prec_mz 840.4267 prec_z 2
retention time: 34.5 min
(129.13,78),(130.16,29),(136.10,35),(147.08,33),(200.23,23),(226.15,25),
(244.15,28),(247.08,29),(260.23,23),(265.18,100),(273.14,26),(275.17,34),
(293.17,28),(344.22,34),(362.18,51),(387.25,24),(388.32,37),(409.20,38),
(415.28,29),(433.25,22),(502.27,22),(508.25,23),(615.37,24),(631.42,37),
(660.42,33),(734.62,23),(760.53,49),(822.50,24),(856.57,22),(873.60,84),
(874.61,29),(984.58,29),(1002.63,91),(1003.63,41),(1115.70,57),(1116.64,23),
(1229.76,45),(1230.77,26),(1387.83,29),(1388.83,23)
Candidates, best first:
1) EYSANLEIENEKLK: almost certain, 99%
Mods: none | Chemical formula: C73H118N18O27 | Monoisotopic mass: 1678.8414 Da | Bonds covered: 10 of 13 | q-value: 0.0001 | Protein: Uncharacterized protein (A0A913XQA7) | Observed mass: 1678.839 Da | Order not fixed by the main ion series: E1-Y2, S3-A4, N10-E11
Fragment assignments:
- y1-H2O, 129.13
- Imm-Y, 136.10
- y1, 147.08
- y2, 260.23
- a2, 265.18
- b2-H2O, 275.17
- b2, 293.17
- b3-H2O, 362.18
- y3, 388.32
- b4-H2O, 433.25
- y8^2, 502.27
- y10^2, 615.37
- y5, 631.42
- b6-H2O, 660.42
- y6, 760.53
- y7-NH3, 856.57
- y7, 873.60
- y7 M+1, 874.61
- y8-H2O, 984.58
- y8, 1002.63
- y8 M+1, 1003.63
- y9, 1115.70
- y9 M+1, 1116.64
- y10, 1229.76
- y10 M+1, 1230.77
- y12, 1387.83
- y12 M+1, 1388.83

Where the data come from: The sample was taken from Exaiptasia diaphana. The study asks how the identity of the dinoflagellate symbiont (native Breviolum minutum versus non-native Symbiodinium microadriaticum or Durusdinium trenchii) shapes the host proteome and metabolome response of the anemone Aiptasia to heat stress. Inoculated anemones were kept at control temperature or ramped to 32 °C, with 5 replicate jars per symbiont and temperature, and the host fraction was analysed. Sample details: material: host tissue fraction (symbionts removed). Protease: trypsin. Acquisition details: instrument Orbitrap Fusion Lumos, fragmentation HCD. Expect fragment mass errors of up to 0.5 m/z.